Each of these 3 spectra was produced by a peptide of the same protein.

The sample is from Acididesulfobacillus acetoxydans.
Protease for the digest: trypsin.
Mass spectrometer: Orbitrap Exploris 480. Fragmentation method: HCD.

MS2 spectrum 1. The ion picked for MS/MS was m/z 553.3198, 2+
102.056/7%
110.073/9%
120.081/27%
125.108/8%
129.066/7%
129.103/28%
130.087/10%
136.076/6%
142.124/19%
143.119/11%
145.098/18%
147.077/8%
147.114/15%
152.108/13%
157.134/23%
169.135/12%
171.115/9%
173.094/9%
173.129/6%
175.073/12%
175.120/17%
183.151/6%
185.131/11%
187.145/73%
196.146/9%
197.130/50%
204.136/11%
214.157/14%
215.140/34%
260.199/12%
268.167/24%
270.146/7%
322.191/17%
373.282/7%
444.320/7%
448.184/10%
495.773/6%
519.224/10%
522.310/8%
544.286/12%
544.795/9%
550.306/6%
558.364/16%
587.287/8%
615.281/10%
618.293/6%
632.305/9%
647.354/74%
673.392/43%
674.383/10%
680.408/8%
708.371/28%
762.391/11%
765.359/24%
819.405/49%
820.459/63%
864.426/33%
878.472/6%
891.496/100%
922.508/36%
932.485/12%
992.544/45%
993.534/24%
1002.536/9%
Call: LTAFDNALLK
Certainty: 0.99
Other candidates: nothing close
Interpreted peaks: 147.114 [y1], 260.199 [y2], 373.282 [y3], 444.320 [y4], 558.364 [y5], 673.392 [y6], 820.459 [y7], 891.496 [y8], 992.544 [y9], 215.140 [b2], 129.103 [y1-H2O], 130.087 [y1-NH3], 197.130 [b2-H2O], 268.167 [b3-H2O], 187.145 [a2], 145.098 [internal TA-CO], 157.134 [internal AL-CO], 173.094 [internal TA], 185.131 [internal AL], 448.184 [internal AFDN], 120.081 [immonium F]

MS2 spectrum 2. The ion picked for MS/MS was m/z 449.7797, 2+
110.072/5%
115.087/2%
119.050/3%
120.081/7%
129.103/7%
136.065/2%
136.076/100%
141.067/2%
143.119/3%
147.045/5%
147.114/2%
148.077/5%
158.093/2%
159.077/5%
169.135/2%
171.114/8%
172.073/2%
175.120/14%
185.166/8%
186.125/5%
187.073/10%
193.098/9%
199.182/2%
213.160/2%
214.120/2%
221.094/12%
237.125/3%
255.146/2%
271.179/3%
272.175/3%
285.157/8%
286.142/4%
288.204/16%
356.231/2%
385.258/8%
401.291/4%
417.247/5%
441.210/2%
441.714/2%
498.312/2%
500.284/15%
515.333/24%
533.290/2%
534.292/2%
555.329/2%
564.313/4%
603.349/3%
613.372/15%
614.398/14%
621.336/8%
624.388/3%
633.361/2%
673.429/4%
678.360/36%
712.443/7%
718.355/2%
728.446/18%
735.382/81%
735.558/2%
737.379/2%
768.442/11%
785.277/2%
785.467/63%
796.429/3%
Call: IGNVNLLR
Certainty: 0.99
Other candidates: nothing close
Interpreted peaks: 175.120 [y1], 288.204 [y2], 401.291 [y3], 515.333 [y4], 614.398 [y5], 728.446 [y6], 785.467 [y7], 171.114 [b2], 285.157 [b3], 158.093 [y1-NH3], 271.179 [y2-NH3], 768.442 [y7-NH3], 143.119 [a2]
Probably co-isolated: YGGGFEIR, charge 2, m/z 449.73; its peaks: 221.094 [b2], 417.247 [y3], 564.313 [y4], 621.336 [y5], 678.360 [y6], 735.382 [y7]

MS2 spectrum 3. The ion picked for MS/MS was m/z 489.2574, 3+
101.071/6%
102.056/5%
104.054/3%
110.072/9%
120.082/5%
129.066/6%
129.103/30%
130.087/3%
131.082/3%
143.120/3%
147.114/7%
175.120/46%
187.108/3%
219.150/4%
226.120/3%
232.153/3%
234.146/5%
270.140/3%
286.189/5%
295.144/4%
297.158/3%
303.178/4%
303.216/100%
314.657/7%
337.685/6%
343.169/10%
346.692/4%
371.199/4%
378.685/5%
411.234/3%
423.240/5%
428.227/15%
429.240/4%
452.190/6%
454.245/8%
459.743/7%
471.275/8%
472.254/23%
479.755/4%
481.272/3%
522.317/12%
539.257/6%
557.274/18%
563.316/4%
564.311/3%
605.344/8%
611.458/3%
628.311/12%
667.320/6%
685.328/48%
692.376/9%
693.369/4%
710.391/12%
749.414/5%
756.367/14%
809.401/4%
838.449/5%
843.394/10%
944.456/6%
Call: KFFVTSAGAEGHSK
Certainty: 0.99
Other candidates: nothing close
Interpreted peaks: 147.114 [y1], 234.146 [y2], 428.227 [y4], 557.274 [y5], 628.311 [y6], 314.657 [y6(2+)], 685.328 [y7], 343.169 [y7(2+)], 756.367 [y8], 378.685 [y8(2+)], 843.394 [y9], 944.456 [y10], 423.240 [b3], 710.391 [b6], 838.449 [b8], 129.103 [y1-H2O], 130.087 [y1-NH3], 539.257 [y5-H2O], 667.320 [y7-H2O], 605.344 [b5-H2O], 303.178 [b5-H2O(2+)], 692.376 [b6-H2O], 693.369 [b6-NH3], 346.692 [b6-H2O(2+)], 101.071 [internal AG-CO], 129.066 [internal AG], 295.144 [internal FF], 102.056 [immonium E], 110.072 [immonium H], 120.082 [immonium F]

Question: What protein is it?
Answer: Pyruvoyl-dependent arginine decarboxylase AaxB (DEACI_0577, A0A8S0W1U7).

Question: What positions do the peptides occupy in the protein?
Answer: KFFVTSAGAEGHSK (7-20), LTAFDNALLK (21-30), IGNVNLLR (33-40).

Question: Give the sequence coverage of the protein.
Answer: 21%, that is 32 of 152 residues.